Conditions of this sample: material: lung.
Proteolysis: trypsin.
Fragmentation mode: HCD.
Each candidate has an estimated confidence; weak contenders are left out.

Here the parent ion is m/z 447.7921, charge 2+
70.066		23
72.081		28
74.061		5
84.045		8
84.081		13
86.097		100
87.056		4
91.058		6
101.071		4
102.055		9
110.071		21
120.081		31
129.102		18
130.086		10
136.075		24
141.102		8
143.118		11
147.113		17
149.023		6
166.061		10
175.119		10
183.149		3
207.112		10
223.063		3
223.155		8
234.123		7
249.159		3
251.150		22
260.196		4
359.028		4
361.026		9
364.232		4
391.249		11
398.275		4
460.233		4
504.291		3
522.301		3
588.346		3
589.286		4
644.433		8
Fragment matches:
86.097 → immonium L/I
251.150 → b2
110.071 → immonium H
129.102 → y1-H2O
147.113 → y1
84.081 → immonium K-NH3
391.249 → y7++
130.086 → y1-NH3
223.155 → a2
644.433 → y6
364.232 → b3
260.196 → y2
522.301 → b5
504.291 → b5-H2O
Putative peptide: LHLASLIK 0.99
Molecular formula: C42H75N11O10
Theoretical neutral mass: 893.5698 Da
Precursor error: -0.2 ppm
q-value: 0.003
Measured neutral mass: 893.570 Da
Specificity: one end was not made by the enzyme